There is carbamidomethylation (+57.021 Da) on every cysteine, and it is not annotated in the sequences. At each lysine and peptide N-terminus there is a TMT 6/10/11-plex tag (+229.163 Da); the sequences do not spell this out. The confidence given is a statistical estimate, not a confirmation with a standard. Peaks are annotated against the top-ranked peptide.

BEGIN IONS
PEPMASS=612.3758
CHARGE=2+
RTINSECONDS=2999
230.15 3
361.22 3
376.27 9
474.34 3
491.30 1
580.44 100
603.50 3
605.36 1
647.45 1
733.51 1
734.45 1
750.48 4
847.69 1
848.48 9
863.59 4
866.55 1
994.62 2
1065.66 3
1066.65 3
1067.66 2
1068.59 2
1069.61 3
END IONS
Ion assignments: 376.27: y1 | 603.50: parent-H2O 2+ | 647.45: y4 | 848.48: b6
Candidate: M[+15.9949]LSGLTK
Estimated probability: 0.70
Also possible: LM[+15.9949]SAISK (confidence 0.10); M[+15.9949]ISGITK (confidence 0.05)

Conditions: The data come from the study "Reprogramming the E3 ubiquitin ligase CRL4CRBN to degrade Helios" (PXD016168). The sample material stems from Homo sapiens. Digestion enzyme: trypsin. Which instrument and fragmentation? Orbitrap Fusion Lumos and CID. Fragments were measured at unit resolution, so match them within 0.5 m/z.